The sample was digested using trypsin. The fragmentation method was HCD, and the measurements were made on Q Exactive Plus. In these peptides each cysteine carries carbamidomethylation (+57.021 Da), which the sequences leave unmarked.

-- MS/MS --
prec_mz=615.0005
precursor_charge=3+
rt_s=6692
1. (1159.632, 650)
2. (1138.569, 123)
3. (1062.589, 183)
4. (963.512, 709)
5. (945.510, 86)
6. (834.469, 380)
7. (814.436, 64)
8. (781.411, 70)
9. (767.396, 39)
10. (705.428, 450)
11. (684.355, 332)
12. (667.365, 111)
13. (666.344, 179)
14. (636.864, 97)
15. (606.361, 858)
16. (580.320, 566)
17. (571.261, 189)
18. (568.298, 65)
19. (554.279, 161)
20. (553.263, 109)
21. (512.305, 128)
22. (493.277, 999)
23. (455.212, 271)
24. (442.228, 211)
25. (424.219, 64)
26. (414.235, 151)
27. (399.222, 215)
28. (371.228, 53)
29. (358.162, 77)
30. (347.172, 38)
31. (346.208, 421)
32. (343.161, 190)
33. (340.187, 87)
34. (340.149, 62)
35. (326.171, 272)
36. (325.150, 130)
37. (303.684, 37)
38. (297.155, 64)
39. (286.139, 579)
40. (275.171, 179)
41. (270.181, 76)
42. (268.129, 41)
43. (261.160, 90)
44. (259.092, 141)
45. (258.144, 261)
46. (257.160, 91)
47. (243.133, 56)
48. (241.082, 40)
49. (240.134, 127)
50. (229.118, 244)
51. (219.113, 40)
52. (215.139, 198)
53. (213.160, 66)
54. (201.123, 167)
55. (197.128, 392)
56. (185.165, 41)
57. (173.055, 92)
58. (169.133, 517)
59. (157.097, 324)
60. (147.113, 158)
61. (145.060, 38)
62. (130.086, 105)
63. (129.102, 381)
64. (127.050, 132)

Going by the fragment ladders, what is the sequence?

The 3+ precursor ion, m/z 615.0005, has neutral mass 1841.980 Da.

y ions, from the C-terminus, starting at water plus a proton (19.018):
y1 147.113: +128.095 = K
y2 275.171: +128.058 = Q
y3 346.208: +71.037 = A
y4 493.277: +147.069 = F
y5 606.361: +113.084 = L/I
y6 705.428: +99.067 = V
y7 834.469: +129.041 = E
y8 963.512: +129.043 = E
y9 1062.589: +99.077 = V
y10 1159.632: +97.043 = P
The whole peptide (MH+) lies 683.35 above the last y ion, matching an unresolved gap

b ladder from the N-terminus, baseline proton = 1.007:
b2 173.055: +172.048 = a gap, perhaps D + G
b3 286.139: +113.084 = L/I
b4 343.161: +57.022 = G
b5 442.228: +99.067 = V
b7 684.355: +242.127 = a gap, perhaps E + L/I, or K + N
b8 781.411: +97.056 = P
b ion 1138.569: +357.158 = an unresolved gap

That gives {172.048}LGV{242.127}PVEEVLFAQK; these steps do not settle the rest. L = Leu or Ile.

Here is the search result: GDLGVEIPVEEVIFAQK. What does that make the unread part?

172.048 = GD (calculated 172.048)
242.127 = EI (calculated 242.127)
Its calculated mass is 1841.977 Da, and the precursor gives 1841.980.

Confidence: almost certain
Peak assignments: 129.102 is y1-H2O, 130.086 is y1-NH3, 145.060 is a2, 147.113 is y1, 157.097 is GV internal, 169.133 is PV-CO internal, 173.055 is b2, 185.165 is VI-CO internal, 197.128 is PV internal, 201.123 is DL-CO internal, 213.160 is VI internal, 215.139 is EI-CO internal, 219.113 is FA internal, 229.118 is DL internal, 241.082 is EE-H2O internal, 243.133 is EI internal, 257.160 is y2-H2O, 258.144 is a3, 259.092 is EE internal, 261.160 is IF internal, 268.129 is b3-H2O, 270.181 is LGV internal, 275.171 is y2, 286.139 is b3, 303.684 is y5++, 325.150 is b4-H2O, 326.171 is PVE internal, 340.149 is VEE-H2O internal, 340.187 is EIP internal, 343.161 is b4, 346.208 is y3, 347.172 is FAQ internal, 358.162 is VEE internal, 399.222 is LGVE internal, 414.235 is a5, 424.219 is b5-H2O, 442.228 is b5, 455.212 is PVEE internal, 493.277 is y4, 553.263 is b6-H2O, 554.279 is PVEEV internal, 580.320 is y10++, 606.361 is y5, 636.864 is y11++, 666.344 is b7-H2O, 667.365 is PVEEVI internal, 684.355 is b7, 705.428 is y6, 781.411 is b8, 834.469 is y7, 945.510 is y8-H2O, 963.512 is y8, 1062.589 is y9, 1138.569 is b11, 1159.632 is y10